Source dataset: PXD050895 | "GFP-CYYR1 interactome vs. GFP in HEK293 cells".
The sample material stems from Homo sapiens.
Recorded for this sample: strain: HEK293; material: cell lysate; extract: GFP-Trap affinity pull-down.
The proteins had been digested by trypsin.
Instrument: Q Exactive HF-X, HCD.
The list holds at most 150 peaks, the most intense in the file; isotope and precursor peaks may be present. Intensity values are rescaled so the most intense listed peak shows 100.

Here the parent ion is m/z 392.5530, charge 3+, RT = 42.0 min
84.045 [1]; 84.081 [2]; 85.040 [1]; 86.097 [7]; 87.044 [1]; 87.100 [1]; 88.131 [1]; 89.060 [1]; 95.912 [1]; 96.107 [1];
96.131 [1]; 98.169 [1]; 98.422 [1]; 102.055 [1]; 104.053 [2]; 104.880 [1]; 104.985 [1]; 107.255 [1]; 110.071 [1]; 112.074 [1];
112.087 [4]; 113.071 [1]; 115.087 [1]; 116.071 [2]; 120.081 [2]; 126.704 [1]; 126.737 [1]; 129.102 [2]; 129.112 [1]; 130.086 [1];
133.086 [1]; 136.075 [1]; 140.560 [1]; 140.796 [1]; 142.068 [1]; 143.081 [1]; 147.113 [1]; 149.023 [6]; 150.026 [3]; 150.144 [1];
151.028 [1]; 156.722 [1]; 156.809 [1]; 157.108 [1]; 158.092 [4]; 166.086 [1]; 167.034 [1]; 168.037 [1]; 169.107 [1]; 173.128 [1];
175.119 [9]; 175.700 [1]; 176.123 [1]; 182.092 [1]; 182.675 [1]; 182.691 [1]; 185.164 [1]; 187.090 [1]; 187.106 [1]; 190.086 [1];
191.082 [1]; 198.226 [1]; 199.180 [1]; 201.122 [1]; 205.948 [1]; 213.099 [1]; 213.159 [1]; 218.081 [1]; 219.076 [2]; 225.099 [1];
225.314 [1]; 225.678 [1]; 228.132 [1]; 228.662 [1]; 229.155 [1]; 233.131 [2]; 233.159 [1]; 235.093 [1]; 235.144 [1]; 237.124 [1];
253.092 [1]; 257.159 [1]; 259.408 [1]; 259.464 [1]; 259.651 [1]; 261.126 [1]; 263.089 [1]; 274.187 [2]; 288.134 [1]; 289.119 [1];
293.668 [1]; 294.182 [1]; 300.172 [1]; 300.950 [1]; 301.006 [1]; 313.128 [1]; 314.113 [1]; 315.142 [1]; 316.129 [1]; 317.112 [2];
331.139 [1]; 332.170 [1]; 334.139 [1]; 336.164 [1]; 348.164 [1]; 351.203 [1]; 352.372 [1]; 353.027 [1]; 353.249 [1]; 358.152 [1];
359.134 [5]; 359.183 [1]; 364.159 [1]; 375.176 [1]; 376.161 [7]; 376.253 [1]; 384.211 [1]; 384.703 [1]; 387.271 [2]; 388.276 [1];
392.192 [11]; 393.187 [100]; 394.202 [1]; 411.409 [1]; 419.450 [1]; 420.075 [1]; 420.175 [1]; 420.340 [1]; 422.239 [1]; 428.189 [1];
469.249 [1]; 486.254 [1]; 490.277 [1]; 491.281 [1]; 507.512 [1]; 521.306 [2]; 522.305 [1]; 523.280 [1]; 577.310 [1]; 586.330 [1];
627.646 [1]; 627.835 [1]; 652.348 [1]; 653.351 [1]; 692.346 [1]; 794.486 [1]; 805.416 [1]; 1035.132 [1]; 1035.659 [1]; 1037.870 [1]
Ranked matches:
- IKELDSCLVR	99%
Modifications: none; Calculated monoisotopic mass: 1174.6380 Da; Precursor error: -0.7 ppm; Intensity explained: 16%; Cleavages seen: 7 of 9; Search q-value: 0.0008; Taxon: Homo sapiens; Measured neutral mass: 1174.637 Da; Order taken from the database: I1-E3
Identified fragments: 84.05: E-H2O immonium, 84.08: K-NH3 immonium, 86.10: L/I immonium, 87.10: L/I immonium iso1, 102.06: E immonium, 112.09: R-NH3 immonium, 129.11: R immonium, 157.11: y(1)-H2O, 158.09: y(1)-NH3, 175.12: y(1), 176.12: y(1) iso1, 257.16: y(2)-NH3, 274.19: y(2), 300.17: b(5)++, 387.27: y(3), 388.28: y(3) iso1, 394.20: y(7)-H2O++, 486.25: internal-KELD, 490.28: y(4), 491.28: y(4) iso1, 577.31: y(5), 692.35: y(6), 805.42: y(7)
Looks chimeric with: MMVAGFK/2 at m/z 392.20, with 147.11: y(1), 263.09: b(2), 294.18: y(2), 351.20: y(3), 422.24: y(4), 521.31: y(5), 652.35: y(6)